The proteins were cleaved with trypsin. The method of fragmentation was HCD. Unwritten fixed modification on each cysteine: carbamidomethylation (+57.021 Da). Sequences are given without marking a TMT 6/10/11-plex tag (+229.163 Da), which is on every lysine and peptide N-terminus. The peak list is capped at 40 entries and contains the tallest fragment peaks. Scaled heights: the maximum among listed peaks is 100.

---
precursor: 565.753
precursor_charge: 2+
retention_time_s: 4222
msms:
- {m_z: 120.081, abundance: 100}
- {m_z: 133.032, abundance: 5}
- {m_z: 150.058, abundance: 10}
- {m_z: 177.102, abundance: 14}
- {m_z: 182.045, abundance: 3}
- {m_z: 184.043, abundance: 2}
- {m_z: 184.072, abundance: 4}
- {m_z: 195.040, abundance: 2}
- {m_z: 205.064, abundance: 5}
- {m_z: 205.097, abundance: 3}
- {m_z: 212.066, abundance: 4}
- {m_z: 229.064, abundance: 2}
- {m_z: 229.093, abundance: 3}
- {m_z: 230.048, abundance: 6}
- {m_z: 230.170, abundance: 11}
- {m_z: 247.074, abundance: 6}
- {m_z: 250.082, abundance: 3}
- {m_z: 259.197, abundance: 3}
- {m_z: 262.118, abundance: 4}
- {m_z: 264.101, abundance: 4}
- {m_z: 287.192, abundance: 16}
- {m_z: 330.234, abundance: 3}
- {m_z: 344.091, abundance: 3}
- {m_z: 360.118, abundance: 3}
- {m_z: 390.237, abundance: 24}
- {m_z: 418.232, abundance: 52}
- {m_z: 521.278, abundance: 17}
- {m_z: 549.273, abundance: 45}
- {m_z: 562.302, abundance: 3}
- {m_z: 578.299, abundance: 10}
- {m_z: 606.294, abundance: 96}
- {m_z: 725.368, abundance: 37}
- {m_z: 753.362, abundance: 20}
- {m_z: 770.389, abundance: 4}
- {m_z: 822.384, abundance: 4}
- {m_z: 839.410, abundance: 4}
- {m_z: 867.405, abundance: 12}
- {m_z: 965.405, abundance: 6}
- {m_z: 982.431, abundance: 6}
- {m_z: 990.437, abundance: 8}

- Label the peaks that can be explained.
  120.081 imm F; 150.058 y1+; 177.102 int(GF-CO); 205.097 int(GF); 229.093 int(NN); 230.170 cleaved tag; 247.074 y2-NH3+; 259.197 a1+; 262.118 int(FN); 264.101 y2+; 287.192 b1+; 390.237 a2+; 418.232 b2+; 521.278 a3+; 549.273 b3+; 578.299 a4+; 606.294 b4+; 725.368 a5+; 753.362 b5+; 839.410 a6+; 867.405 b6+

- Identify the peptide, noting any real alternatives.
  1. GMMGFNNM (99%)

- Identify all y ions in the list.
  y1 and y2.

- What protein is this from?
  Signal recognition particle subunit SRP54 (SRP54, P61011), residues 497 to 504.

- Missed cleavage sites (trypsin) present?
  No, none.